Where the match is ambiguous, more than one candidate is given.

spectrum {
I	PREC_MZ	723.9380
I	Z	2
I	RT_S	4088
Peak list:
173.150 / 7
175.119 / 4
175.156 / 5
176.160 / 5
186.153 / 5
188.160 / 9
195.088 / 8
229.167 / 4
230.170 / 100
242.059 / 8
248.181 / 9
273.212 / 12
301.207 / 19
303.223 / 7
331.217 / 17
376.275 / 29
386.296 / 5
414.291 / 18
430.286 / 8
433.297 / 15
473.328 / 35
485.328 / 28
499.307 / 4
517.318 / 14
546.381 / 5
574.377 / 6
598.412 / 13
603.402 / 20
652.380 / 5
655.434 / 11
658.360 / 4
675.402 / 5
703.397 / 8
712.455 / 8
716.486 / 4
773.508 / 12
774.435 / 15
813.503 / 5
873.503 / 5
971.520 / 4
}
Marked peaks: [(376.28, "y1"), (473.33, "y2"), (574.38, "y3"), (331.22, "b1"), (430.29, "b2"), (517.32, "b3"), (703.40, "b4"), (774.44, "b5"), (873.50, "b6"), (655.43, "y4-H2O"), (499.31, "b3-H2O"), (303.22, "a1"), (675.40, "a4"), (230.17, "cleaved tag")]
Best hit: [TMT6plex]-TVSWAVTPK[TMT6plex]
Match probability: 0.99
Modified residues: a TMT 6/10/11-plex tag on the N-terminus and a TMT 6/10/11-plex tag on K9
Chemical formula: C62[13C]8H113N13[15N]2O17
Monoisotopic mass: 1445.8648 Da
Intensity explained: 52%
Precursor neutral mass: 1445.861 Da
Order not shown by the fragments: none
Probable second peptide in the scan: [TMT6plex]-ALALGGTC[Carbamidomethyl]TGEHGIGLGK[TMT6plex]/3 at m/z 724.07, with b2 414.29, y2 433.30, b3 485.33, y3 546.38, b4 598.41, y4 603.40, b6 712.46, y5 716.49, y6 773.51, b7 813.50

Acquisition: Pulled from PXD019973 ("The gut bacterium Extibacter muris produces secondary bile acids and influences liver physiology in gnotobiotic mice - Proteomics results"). Origin (species): Mus musculus. Sample details: material: liver. Cleaved with trypsin. Which instrument? Q Exactive HF.